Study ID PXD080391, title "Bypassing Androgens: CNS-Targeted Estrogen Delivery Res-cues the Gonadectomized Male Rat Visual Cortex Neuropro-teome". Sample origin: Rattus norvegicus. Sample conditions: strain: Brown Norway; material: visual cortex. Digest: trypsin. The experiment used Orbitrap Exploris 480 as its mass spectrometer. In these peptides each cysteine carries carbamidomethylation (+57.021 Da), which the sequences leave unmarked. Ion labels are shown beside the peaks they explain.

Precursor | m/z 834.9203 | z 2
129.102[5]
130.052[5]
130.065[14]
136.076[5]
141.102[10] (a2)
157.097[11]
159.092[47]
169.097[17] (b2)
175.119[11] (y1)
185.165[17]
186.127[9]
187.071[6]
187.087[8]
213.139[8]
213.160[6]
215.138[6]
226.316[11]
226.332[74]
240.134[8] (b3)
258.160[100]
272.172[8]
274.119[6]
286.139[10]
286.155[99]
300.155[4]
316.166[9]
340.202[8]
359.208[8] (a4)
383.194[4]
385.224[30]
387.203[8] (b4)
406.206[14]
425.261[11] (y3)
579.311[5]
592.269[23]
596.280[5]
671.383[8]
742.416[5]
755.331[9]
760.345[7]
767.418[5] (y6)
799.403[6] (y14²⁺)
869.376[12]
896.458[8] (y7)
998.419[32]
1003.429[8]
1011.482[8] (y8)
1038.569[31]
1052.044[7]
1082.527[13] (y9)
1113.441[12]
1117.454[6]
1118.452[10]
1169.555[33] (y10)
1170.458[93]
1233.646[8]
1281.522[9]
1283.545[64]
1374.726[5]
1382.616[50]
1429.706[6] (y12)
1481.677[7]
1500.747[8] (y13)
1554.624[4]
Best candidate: APAFLSADEVQDHLR (very likely)
Mods: none
Molecular formula: C73H113N21O24
Calculated mass: 1667.8267 Da
Explained intensity: 14%
Backbone bonds with an ion: 11 of 14
From protein: Ketimine reductase mu-crystallin (Crym, Q9QYU4)
Protein positions: 4-18
Protein's organism: Rattus norvegicus
Precursor neutral mass: 1667.826 Da
Residues whose order the peaks leave open: V10-D12, H13-L14
Looks chimeric with: VGELTQEANALAAGHPAQAPAINTR (3+, m/z 834.10): 157.097: b2 | 286.139: b3 | 671.383: y6 | 742.416: y7 | 1038.569: y10 | 1374.726: y14